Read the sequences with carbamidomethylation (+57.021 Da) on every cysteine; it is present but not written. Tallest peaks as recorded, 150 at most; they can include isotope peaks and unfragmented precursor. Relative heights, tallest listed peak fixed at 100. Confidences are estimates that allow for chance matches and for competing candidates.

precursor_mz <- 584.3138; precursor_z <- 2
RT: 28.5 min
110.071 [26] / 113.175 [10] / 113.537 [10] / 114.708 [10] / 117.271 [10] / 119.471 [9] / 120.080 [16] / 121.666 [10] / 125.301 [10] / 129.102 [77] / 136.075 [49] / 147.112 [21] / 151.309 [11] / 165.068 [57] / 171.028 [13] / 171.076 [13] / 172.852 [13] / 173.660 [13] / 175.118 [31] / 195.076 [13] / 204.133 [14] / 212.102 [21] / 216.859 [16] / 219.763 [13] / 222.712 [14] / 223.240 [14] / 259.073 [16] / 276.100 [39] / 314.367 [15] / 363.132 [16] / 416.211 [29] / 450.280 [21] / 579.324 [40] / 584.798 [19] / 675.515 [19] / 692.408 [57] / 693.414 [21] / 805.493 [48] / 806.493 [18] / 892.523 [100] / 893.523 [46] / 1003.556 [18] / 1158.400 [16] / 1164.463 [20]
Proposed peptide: M(+15.99)QSLIEFKR, firm
Molecular formula: C51H86N14O15S
Theoretical neutral mass: 1166.6118 Da
Mass error: +1.1 ppm
Protein match: YobI-like P-loop NTPase domain-containing protein (Fjoh_3146, A5FF60)
Position in protein: 1038-1046
Precursor neutral mass: 1166.613 Da
Residues whose order the peaks leave open: M1-Q2, F7-K8
Fragment annotation:
* 120.080 = F immonium
* 175.118 = y1
* 212.102 = b2-CH4SO
* 259.073 = b2-NH3
* 276.100 = b2
* 363.132 = b3
* 450.280 = y3
* 579.324 = y4
* 692.408 = y5
* 693.414 = y5 13C
* 805.493 = y6
* 806.493 = y6 13C
* 892.523 = y7
* 893.523 = y7 13C
* 1003.556 = y8-NH3

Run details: Origin (species): Flavobacterium johnsoniae UW101. Protease: trypsin. Data were collected on Orbitrap Fusion Lumos.